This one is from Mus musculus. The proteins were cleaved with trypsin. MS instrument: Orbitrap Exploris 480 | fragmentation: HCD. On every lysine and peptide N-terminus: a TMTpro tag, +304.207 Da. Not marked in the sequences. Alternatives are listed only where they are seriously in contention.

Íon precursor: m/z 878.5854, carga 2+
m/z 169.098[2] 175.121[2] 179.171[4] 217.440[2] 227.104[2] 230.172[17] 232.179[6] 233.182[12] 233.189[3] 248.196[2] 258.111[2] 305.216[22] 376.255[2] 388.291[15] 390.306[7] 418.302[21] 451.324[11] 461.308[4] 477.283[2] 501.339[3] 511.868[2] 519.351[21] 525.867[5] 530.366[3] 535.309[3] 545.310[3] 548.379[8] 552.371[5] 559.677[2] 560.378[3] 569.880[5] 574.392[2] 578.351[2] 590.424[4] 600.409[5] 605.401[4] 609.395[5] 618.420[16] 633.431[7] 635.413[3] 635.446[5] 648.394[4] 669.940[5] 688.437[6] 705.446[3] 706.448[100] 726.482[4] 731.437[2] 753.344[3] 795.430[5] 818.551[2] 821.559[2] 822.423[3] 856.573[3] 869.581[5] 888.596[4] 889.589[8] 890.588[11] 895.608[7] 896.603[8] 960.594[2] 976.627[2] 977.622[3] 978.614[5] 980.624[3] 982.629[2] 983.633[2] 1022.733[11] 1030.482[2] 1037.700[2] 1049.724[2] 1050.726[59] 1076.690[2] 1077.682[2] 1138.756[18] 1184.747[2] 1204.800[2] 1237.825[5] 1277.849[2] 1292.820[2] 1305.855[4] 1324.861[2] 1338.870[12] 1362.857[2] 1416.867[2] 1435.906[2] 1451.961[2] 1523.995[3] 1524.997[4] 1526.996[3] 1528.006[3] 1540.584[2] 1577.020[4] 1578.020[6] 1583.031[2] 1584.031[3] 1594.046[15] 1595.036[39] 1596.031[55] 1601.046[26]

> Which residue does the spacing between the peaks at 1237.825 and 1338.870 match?
The match is threonine (T): gap 101.045, residue mass 101.048.

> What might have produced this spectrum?
LTVKPGTK, 99%

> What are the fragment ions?
ion	m/z
whole tag	305.216
a1	390.306
b1	418.302
y1	451.324
b2-H2O	501.339
b2	519.351
b4^2+	525.867
int KP	530.366
y2	552.371
y5^2+	569.880
b5^2+	574.392
a3	590.424
b3-H2O	600.409
y3	609.395
b3	618.420
int TVK	633.431
y7^2+	669.940
y4-H2O	688.437
y4	706.448
prec-H2O^2+	869.581
a4	1022.733
b4	1050.726
y5	1138.756
b6	1204.800
y6	1237.825
a7	1277.849
b7	1305.855
y7	1338.870

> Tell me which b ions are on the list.
b1, b2, b3, b4, b5, b6 and b7.

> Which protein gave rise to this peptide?
Poly [ADP-ribose] polymerase 1 (Parp1, P11103), residues 654 to 661.